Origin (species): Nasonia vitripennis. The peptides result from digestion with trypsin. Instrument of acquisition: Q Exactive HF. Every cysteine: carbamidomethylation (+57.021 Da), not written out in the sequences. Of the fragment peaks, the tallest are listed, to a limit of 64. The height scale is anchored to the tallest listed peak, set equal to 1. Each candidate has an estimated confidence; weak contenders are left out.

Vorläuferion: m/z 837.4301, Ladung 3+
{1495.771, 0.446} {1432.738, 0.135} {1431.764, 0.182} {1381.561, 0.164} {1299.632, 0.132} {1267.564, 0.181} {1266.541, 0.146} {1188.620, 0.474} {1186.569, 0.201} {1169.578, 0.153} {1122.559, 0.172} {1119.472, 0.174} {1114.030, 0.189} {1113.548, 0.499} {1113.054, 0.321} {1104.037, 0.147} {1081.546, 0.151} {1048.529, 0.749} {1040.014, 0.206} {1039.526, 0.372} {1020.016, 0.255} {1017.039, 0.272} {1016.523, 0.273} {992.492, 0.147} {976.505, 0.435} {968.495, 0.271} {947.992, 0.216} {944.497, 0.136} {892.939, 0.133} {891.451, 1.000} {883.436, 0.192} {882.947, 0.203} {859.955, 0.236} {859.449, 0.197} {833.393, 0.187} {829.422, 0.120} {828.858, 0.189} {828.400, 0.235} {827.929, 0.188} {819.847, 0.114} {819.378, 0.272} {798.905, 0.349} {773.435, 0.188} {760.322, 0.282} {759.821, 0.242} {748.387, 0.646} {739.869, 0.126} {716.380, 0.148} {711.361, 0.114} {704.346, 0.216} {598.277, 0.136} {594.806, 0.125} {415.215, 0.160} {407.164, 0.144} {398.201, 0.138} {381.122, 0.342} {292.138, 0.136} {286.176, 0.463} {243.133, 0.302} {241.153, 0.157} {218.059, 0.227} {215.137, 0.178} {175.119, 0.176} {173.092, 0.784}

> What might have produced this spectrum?
TALEGSGLGQTPVIM[Oxidation]AGNHEQQKK, confident

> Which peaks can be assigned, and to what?
b(2) 173.092
int(LE-28) 215.137
int(LE) 243.133
b(3) 286.176
b(4) 415.215
b(7)-18 598.277
b(8)-18 711.361
y(13)-17^2 739.869
y(13)^2 748.387
y(14)^2 798.905
y(16)-64^2 859.449
y(16)-64^2 13C 859.955
y(16)-17^2 882.947
y(16)^2 891.451
y(17)^2 947.992
y(8) 968.495
y(18)^2 976.505
y(19)^2 1020.016
y(9) 1039.526
y(20)-17^2 1040.014
y(20)^2 1048.529
y(21)-18^2 1104.037
y(21)^2 1113.054
y(21)^2 13C 1113.548
y(10)-64 1122.559
y(22)^2 1169.578
y(10) 1186.569
y(11) 1299.632
y(13)-64 1431.764
y(13) 1495.771